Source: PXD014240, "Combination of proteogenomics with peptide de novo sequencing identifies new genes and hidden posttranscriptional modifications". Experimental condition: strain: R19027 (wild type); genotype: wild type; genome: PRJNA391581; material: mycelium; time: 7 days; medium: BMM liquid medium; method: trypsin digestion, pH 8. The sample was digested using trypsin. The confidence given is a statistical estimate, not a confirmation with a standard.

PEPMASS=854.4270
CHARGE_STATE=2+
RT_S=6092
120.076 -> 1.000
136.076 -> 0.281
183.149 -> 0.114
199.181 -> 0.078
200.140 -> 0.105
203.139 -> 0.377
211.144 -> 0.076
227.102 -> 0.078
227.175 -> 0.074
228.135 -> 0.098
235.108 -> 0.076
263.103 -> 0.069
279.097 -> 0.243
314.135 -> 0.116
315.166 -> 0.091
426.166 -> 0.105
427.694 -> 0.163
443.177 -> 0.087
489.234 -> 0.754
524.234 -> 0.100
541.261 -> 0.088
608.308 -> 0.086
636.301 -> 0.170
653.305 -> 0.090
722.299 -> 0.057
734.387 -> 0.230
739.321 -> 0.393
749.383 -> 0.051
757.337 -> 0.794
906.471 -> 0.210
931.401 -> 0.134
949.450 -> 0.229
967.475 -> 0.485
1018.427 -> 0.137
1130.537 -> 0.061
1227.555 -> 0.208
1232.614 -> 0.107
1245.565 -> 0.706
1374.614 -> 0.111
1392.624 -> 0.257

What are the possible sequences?
QVSPESEPIYDFIIA, firm, 99%

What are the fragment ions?
b7 757.337, PIYD internal 489.234, b11 1245.565, b9 967.475, b7-H2O 739.321, y2 203.139, immonium Y 136.076, b12 1392.624, YD internal 279.097, b11-H2O 1227.555, PIYDF internal 636.301, SPE internal 314.135, PI-CO internal 183.149, b12-H2O 1374.614, YDF internal 426.166, a2 200.140, b5-NH3 524.234, b2 228.135, b3 315.166, b5 541.261, PESE internal 443.177, PE internal 227.102, II-CO internal 199.181, DF-CO internal 235.108, PI internal 211.144, II internal 227.175, DF internal 263.103, b10 1130.537, PIYDFI internal 749.383